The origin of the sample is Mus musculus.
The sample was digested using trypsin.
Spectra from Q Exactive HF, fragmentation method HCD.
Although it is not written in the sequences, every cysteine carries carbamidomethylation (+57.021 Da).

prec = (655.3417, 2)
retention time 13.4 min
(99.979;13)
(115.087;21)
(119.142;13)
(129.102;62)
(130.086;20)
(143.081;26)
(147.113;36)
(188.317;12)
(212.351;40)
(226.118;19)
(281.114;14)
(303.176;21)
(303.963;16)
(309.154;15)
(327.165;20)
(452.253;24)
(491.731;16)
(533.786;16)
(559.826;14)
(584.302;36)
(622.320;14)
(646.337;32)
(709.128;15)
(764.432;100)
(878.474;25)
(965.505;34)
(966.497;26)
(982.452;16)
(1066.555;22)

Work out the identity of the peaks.
mz,ion
147.113,y1
452.253,y4
764.432,y7
878.474,y8
965.505,y9
1066.555,y10
533.786,y10 2+
584.302,y11 2+
143.081,b2
129.102,y1-H2O
130.086,y1-NH3
226.118,b3-H2O
327.165,b4-H2O
115.087,a2
646.337,prec-H2O 2+

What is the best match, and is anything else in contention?
* AATTSNPSKFSAK, probability 0.99

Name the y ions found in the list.
y1, y4, y7, y8, y9, y10 and y11.

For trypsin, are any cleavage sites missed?
The chain stayed uncut after K9, which makes 1.

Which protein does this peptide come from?
Cysteine and glycine-rich protein 3 (Csrp3, P50462), residues 101 to 113.

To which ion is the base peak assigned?
You are looking at y7 at m/z 764.432, which corresponds to the last 7 residues (PSKFSAK), charge 1+.